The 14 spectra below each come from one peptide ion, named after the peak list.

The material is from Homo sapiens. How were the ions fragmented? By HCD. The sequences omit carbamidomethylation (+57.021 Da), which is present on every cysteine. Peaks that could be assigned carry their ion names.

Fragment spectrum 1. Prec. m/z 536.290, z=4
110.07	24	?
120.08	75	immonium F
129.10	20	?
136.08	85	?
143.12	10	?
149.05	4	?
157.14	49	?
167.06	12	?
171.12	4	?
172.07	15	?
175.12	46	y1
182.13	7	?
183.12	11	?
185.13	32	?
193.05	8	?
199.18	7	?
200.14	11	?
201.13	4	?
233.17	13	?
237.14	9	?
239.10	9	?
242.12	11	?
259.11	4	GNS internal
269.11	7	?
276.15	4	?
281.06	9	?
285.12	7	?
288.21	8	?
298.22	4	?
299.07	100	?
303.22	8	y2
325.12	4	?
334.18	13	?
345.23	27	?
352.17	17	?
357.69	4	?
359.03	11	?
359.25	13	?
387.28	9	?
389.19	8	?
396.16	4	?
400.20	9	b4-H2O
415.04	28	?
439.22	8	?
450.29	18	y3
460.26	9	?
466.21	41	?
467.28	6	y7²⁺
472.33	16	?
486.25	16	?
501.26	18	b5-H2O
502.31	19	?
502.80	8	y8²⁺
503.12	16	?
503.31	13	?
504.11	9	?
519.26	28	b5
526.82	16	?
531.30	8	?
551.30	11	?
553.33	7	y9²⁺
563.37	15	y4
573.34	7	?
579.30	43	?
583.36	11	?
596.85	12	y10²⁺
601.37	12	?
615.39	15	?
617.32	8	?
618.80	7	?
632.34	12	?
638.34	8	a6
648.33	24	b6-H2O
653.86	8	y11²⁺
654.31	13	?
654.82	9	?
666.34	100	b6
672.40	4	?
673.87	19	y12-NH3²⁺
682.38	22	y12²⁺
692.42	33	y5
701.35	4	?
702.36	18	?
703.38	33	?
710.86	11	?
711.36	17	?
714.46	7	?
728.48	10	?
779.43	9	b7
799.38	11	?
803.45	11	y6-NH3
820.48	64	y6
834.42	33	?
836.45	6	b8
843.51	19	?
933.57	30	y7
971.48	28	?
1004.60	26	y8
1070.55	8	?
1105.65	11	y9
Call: KMSATFIGNSTAIQELFKR - 0.90

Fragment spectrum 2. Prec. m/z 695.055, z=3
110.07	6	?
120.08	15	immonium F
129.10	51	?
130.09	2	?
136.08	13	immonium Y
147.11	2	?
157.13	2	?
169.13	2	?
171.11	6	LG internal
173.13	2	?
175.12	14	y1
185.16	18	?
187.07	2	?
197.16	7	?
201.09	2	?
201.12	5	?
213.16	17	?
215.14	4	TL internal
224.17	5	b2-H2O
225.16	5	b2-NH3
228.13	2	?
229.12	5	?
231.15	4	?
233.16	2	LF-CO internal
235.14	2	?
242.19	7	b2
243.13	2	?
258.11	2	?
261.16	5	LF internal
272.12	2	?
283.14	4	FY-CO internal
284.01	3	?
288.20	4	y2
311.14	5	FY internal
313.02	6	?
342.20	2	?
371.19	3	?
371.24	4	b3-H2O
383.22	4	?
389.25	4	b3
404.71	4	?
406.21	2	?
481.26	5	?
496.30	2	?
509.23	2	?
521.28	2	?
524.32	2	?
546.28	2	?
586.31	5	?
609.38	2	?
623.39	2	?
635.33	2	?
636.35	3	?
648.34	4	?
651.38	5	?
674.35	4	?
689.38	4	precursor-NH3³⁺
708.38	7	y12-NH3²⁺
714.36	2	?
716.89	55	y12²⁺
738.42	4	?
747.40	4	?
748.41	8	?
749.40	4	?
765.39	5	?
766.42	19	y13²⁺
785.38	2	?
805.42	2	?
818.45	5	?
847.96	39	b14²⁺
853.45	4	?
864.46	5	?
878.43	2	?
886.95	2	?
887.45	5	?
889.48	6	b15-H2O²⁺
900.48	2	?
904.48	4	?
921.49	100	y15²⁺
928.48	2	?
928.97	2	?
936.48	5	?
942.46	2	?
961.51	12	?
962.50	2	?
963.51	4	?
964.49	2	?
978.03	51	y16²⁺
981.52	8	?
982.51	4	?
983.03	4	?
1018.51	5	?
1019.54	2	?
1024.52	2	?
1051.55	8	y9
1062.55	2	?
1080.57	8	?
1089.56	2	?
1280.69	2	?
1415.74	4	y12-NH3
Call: KLFYVPQRPYMTLGTLR - 0.99

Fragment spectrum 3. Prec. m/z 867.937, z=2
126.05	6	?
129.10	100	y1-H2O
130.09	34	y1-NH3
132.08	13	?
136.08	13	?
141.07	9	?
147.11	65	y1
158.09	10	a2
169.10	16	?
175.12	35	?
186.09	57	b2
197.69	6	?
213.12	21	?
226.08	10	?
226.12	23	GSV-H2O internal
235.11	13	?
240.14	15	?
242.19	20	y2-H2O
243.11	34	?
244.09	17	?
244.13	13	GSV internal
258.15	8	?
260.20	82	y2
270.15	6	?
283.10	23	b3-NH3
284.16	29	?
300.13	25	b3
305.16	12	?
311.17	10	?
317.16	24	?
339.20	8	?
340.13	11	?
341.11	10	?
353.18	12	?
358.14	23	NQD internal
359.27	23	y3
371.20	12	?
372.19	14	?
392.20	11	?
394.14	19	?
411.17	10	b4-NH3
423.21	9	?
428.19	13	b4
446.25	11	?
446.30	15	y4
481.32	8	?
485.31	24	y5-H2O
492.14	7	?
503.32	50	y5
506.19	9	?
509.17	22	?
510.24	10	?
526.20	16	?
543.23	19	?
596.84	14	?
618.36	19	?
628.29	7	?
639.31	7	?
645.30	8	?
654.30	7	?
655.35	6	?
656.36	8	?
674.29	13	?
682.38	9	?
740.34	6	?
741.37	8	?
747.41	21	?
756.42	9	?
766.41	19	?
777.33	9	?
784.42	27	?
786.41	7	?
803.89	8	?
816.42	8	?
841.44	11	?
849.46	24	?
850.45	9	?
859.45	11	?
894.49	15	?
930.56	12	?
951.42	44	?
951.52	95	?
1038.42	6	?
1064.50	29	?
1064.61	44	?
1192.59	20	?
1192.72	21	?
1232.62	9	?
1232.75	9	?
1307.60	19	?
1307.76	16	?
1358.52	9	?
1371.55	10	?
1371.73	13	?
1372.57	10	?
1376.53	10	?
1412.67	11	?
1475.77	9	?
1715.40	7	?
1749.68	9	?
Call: ANNQDKLGFEDGSVLK - 0.99

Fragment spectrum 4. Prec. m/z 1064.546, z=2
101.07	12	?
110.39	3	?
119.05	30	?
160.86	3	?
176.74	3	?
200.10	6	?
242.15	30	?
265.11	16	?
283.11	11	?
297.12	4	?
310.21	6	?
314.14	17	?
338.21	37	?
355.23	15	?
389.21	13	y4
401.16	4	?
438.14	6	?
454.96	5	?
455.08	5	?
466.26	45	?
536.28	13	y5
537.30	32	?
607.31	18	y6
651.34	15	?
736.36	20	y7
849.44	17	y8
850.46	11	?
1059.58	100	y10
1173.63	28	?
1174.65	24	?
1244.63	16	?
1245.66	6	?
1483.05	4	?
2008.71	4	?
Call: (+43.01)-IDDRIVEANPLLEAFGNAK - 0.90

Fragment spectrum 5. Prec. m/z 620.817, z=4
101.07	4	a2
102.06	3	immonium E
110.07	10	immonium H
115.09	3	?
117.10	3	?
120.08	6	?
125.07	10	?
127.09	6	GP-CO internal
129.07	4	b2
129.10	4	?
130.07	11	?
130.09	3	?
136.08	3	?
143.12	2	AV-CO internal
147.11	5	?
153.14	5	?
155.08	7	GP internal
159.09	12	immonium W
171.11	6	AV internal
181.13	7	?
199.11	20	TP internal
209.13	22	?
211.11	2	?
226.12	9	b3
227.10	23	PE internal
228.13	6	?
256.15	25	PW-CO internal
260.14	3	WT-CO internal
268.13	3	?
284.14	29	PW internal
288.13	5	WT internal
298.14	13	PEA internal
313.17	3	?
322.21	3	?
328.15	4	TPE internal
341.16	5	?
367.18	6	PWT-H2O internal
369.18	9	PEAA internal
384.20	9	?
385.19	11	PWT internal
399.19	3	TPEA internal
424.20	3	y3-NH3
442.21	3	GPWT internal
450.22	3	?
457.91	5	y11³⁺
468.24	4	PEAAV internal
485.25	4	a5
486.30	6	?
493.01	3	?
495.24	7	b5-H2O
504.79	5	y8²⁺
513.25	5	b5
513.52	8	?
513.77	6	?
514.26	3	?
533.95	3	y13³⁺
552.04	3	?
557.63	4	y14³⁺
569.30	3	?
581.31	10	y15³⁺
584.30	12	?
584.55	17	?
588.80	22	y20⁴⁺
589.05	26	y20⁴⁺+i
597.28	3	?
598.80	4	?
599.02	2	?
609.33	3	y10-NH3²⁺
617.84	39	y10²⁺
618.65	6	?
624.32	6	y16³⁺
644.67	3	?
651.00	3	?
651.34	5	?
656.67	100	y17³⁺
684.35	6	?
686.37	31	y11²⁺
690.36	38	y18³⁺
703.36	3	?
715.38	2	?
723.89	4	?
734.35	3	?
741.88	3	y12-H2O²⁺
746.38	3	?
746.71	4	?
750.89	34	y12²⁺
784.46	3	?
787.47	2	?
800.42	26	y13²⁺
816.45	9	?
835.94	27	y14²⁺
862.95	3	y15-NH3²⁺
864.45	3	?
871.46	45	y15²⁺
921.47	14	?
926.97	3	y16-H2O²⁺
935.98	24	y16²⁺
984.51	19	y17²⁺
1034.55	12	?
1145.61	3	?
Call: AGPWTPEAAVEHPEAVRQLHRE - 0.99

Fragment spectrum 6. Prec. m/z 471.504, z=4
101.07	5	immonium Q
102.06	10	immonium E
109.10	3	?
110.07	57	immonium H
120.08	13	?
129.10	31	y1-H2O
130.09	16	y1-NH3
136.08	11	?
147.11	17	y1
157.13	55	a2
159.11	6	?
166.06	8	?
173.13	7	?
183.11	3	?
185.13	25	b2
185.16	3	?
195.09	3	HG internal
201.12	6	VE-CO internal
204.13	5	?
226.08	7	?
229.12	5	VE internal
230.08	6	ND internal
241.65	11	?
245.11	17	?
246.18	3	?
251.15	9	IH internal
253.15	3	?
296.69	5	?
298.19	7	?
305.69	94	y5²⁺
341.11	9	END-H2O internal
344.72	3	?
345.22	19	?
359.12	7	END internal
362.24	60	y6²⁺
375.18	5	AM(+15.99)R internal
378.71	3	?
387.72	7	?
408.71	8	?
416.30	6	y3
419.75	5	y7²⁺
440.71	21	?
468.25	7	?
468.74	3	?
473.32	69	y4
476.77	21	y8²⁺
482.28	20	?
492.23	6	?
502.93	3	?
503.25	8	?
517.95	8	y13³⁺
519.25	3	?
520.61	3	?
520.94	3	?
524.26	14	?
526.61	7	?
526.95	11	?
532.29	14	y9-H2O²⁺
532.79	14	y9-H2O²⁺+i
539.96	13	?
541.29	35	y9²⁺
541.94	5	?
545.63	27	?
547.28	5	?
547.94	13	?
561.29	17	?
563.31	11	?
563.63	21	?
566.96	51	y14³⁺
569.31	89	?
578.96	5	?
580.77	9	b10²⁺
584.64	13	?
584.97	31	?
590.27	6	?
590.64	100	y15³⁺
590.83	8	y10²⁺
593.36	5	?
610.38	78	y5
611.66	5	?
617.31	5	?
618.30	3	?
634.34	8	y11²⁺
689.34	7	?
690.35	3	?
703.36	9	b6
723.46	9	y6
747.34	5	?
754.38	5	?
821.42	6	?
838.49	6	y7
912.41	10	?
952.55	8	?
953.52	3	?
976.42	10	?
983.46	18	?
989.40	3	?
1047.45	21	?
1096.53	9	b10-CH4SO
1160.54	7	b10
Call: LAM(+15.99)RQSVENDIHGLRK - 0.99

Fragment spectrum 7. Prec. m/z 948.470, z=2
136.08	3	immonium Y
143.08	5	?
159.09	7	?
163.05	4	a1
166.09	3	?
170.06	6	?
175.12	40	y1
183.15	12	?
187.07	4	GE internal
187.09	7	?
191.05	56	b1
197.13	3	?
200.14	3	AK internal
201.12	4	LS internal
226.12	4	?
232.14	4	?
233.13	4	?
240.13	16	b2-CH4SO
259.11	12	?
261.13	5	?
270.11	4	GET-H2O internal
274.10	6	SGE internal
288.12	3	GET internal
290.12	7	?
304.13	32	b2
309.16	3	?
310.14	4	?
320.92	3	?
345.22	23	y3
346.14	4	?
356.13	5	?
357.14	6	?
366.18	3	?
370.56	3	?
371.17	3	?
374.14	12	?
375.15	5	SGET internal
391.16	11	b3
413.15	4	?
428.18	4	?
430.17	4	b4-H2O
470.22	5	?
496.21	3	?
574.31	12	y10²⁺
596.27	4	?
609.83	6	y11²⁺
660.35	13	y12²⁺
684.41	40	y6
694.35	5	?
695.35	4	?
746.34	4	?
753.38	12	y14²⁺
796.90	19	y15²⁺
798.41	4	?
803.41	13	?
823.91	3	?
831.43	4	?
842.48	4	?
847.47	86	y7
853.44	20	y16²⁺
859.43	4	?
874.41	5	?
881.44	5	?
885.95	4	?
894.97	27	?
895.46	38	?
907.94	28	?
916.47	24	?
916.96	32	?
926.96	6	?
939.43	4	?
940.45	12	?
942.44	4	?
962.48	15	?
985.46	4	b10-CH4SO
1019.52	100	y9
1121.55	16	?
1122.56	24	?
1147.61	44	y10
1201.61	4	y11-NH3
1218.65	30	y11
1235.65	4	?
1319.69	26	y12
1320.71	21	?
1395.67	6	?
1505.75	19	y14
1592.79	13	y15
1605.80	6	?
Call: (+43.01)-M(+15.99)LSGETAKGDYPLEAVR - 0.90

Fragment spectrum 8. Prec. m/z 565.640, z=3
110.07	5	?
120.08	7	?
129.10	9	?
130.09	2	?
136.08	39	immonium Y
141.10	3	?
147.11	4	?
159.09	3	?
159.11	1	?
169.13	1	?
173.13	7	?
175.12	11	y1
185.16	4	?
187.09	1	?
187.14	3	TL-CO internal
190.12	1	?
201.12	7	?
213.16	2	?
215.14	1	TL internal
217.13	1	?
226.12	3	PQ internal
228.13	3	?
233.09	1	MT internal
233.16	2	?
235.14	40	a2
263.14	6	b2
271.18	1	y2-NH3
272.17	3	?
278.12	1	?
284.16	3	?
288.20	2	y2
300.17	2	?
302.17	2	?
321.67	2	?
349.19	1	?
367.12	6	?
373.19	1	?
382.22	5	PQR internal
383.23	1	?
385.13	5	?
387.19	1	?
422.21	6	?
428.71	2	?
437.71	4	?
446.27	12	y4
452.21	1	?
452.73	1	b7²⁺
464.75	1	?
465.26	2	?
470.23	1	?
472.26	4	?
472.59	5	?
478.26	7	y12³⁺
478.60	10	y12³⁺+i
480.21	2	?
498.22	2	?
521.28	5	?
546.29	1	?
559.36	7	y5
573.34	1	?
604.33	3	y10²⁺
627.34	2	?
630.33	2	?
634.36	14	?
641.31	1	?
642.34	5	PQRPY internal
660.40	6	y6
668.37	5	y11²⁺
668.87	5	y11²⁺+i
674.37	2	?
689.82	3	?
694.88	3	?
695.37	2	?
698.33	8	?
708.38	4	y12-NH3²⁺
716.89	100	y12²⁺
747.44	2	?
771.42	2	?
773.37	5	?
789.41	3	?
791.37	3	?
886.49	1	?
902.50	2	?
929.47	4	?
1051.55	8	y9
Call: YVPQRPYMTLGTLR - 0.99

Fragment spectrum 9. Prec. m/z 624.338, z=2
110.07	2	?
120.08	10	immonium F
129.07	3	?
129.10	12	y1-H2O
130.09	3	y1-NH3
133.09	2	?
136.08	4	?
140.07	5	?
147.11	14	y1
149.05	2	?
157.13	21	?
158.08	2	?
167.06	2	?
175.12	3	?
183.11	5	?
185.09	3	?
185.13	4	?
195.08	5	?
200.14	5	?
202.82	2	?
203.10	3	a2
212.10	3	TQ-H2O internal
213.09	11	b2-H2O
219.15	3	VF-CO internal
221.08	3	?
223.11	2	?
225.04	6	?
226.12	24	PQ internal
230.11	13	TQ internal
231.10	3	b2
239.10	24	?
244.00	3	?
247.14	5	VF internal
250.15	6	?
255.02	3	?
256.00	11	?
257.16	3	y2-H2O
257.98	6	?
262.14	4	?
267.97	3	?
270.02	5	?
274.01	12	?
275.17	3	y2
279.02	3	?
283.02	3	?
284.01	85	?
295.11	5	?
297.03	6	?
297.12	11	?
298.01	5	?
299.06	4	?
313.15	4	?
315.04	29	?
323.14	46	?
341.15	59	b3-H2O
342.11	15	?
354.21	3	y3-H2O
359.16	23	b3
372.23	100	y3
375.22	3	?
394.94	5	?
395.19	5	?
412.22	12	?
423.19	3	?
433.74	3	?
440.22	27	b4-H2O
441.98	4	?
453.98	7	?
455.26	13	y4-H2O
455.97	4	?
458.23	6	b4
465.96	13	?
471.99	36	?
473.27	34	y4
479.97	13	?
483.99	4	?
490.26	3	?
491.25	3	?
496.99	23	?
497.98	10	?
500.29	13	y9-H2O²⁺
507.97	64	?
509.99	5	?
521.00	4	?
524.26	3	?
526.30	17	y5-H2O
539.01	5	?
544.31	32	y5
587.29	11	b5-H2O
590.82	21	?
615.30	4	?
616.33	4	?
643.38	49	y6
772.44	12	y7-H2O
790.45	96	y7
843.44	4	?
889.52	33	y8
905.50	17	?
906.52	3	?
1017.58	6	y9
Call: ETQVFVATPQK - 0.99

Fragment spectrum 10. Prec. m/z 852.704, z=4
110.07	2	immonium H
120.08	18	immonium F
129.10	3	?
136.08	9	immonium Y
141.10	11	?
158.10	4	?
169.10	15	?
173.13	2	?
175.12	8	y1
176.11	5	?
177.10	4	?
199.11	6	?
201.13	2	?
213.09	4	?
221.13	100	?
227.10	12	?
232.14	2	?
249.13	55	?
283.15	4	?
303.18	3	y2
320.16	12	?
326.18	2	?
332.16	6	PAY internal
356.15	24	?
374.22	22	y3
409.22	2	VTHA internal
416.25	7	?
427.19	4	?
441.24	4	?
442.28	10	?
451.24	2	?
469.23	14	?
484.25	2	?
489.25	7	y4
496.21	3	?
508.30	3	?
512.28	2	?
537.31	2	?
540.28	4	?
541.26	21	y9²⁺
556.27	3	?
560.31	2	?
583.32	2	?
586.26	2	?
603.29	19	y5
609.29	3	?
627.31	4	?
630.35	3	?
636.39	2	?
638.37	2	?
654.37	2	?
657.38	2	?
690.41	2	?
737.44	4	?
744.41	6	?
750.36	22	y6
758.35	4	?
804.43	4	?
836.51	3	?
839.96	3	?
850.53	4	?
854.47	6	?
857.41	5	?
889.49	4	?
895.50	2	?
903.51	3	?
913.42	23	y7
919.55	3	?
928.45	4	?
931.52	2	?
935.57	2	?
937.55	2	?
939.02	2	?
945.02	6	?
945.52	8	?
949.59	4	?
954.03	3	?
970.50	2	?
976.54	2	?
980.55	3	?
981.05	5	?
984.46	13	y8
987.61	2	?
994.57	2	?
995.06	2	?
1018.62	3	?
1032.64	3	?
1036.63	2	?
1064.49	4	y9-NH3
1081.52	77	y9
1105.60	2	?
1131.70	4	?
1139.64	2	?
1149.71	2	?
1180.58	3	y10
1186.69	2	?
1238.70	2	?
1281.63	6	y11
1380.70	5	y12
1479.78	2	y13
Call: (+42.01)-KMKETAEAYLGKKVTHAVVTVPAYFNDAQR - 0.90

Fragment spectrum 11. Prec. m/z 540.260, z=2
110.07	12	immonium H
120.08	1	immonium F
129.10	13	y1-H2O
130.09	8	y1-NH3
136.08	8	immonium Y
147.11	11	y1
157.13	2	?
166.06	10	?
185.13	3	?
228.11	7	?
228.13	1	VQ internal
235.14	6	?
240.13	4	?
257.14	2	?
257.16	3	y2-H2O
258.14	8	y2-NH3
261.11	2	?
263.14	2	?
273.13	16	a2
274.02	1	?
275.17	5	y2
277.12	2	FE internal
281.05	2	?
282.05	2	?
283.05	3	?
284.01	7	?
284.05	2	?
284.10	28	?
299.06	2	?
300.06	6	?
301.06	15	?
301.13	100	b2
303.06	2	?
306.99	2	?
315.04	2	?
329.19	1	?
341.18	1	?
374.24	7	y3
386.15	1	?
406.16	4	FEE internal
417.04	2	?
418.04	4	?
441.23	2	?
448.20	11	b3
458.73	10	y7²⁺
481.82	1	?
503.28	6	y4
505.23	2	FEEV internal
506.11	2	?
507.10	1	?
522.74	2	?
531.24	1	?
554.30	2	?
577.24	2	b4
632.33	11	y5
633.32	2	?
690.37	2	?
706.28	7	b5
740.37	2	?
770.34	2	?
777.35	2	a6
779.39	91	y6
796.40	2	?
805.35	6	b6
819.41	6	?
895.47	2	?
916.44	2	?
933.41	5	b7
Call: YHFEEVQK - 0.99

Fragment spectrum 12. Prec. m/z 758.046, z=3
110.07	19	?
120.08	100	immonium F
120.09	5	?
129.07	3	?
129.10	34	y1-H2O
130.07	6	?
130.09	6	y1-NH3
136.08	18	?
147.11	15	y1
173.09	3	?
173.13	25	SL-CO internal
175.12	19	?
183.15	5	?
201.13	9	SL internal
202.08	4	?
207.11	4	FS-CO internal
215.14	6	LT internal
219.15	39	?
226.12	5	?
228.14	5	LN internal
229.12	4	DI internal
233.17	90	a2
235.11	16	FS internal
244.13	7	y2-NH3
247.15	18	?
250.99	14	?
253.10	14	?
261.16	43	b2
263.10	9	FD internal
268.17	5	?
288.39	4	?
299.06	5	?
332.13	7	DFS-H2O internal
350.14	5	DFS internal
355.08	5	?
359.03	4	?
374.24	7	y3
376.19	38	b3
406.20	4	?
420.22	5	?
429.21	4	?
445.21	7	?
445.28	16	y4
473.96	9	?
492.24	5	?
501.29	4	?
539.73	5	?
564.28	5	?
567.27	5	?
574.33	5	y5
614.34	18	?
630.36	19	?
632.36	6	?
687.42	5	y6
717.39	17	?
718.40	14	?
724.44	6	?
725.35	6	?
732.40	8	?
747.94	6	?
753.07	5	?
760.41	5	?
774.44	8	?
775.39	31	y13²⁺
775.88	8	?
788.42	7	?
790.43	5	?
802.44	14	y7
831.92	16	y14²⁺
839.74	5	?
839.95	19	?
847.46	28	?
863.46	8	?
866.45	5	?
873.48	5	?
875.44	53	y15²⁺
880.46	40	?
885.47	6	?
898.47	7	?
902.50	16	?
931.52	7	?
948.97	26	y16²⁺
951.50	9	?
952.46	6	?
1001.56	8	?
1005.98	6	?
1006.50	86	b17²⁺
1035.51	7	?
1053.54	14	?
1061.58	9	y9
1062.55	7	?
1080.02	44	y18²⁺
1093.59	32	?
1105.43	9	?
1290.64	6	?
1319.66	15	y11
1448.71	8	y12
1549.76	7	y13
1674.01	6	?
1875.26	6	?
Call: IFDFSLTEEEMKDIEALNK - 0.99

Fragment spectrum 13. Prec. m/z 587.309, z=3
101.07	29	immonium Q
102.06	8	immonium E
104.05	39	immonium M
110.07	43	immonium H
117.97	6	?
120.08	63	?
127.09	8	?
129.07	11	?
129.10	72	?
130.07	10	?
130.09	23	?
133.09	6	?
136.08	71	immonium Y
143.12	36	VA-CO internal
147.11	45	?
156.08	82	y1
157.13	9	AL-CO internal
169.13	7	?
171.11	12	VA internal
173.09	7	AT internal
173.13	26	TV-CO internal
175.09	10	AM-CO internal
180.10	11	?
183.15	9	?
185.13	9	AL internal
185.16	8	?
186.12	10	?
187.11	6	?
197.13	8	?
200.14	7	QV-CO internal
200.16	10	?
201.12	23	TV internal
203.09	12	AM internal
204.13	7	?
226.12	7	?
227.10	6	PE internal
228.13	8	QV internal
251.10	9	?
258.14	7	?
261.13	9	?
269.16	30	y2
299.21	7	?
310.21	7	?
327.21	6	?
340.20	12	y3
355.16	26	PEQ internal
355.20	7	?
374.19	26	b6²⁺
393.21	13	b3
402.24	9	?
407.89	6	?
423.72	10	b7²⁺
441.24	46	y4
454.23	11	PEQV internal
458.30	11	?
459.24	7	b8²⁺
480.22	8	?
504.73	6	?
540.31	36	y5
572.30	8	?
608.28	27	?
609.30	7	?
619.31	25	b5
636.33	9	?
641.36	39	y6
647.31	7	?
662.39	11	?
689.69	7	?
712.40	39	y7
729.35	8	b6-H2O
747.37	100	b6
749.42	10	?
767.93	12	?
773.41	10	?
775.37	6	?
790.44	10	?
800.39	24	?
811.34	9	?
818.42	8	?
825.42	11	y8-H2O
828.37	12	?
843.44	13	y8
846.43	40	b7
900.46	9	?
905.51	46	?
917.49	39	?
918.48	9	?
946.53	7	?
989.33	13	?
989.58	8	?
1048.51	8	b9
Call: KYTPEQVAMATVTALH - 0.99

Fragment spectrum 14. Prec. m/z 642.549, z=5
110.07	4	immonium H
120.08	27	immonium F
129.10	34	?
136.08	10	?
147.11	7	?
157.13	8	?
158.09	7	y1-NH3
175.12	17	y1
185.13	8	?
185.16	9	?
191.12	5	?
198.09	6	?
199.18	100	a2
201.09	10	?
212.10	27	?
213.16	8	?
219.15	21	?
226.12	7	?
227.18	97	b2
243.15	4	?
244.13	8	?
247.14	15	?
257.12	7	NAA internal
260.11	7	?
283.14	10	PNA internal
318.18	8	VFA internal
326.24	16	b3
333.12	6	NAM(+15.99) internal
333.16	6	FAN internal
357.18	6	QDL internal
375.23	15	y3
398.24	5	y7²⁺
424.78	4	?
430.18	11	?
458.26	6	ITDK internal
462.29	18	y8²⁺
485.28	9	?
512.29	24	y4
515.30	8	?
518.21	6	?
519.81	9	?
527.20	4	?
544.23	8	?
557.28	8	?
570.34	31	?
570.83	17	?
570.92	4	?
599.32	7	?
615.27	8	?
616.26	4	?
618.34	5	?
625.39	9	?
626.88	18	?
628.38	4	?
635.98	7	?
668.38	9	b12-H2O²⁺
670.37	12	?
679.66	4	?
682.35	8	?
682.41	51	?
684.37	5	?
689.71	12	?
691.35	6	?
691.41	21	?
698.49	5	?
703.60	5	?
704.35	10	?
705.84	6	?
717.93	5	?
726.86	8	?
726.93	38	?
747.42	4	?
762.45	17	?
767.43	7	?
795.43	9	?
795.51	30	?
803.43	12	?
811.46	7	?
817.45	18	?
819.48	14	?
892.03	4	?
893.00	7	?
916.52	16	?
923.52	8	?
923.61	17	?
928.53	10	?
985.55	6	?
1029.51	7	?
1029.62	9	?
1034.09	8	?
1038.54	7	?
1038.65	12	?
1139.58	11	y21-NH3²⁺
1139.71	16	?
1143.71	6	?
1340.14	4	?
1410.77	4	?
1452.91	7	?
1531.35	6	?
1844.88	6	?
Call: LLVFANKQDLPNAM(+15.99)NAAEITDKLGLHSLR - 0.90